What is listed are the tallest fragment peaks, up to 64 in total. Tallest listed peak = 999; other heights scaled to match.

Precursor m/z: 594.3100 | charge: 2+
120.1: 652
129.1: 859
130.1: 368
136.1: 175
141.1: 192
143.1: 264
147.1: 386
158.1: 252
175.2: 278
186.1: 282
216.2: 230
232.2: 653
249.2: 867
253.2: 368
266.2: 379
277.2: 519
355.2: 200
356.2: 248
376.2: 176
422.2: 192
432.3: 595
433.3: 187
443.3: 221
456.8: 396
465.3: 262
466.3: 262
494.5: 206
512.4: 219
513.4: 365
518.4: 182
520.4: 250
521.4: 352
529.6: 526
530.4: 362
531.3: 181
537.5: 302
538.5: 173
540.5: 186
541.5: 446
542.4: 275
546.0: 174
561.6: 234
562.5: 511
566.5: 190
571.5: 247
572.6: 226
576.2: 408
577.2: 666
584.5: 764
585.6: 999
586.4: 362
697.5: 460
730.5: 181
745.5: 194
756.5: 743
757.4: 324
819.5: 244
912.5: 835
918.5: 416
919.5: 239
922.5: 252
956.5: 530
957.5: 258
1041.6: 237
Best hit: IRVGNTDAEGR
Estimated probability: 0.99
Calculated mass: 1186.6054 Da; Precursor mass error: -0.0 ppm; Share of listed intensity explained: 28%; Backbone bonds with an ion: 6 of 10; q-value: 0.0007
Ions assigned:
120.1: 652 "?"
129.1: 859 "?"
130.1: 368 "?"
136.1: 175 "?"
141.1: 192 "?"
143.1: 264 "?"
147.1: 386 "?"
158.1: 252 "y1-NH3"
175.2: 278 "y1"
186.1: 282 "?"
216.2: 230 "?"
232.2: 653 "y2"
249.2: 867 "?"
253.2: 368 "b2-NH3"
266.2: 379 "?"
277.2: 519 "?"
355.2: 200 "?"
356.2: 248 "?"
376.2: 176 "?"
422.2: 192 "?"
432.3: 595 "y4"
433.3: 187 "y4 iso1"
443.3: 221 "?"
456.8: 396 "?"
465.3: 262 "?"
466.3: 262 "?"
494.5: 206 "?"
512.4: 219 "a5"
513.4: 365 "?"
518.4: 182 "?"
520.4: 250 "?"
521.4: 352 "?"
529.6: 526 "?"
530.4: 362 "?"
531.3: 181 "?"
537.5: 302 "?"
538.5: 173 "?"
540.5: 186 "b5"
541.5: 446 "?"
542.4: 275 "?"
546.0: 174 "?"
561.6: 234 "?"
562.5: 511 "?"
566.5: 190 "?"
571.5: 247 "?"
572.6: 226 "?"
576.2: 408 "?"
577.2: 666 "?"
584.5: 764 "?"
585.6: 999 "precursor-H2O 2+"
586.4: 362 "?"
697.5: 460 "?"
730.5: 181 "?"
745.5: 194 "?"
756.5: 743 "b7"
757.4: 324 "b7 iso1"
819.5: 244 "y8"
912.5: 835 "?"
918.5: 416 "y9"
919.5: 239 "y9 iso1"
922.5: 252 "?"
956.5: 530 "b9"
957.5: 258 "b9 iso1"
1041.6: 237 "?"

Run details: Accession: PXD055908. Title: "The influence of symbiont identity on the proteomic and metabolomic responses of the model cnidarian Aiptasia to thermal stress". The sample analysed here came from Exaiptasia diaphana. Conditions of this sample: material: host tissue fraction (symbionts removed). The peptides result from digestion with trypsin. Spectra were recorded on Orbitrap Fusion Lumos using HCD fragmentation. Fragments were measured at unit resolution, so match them within 0.5 m/z.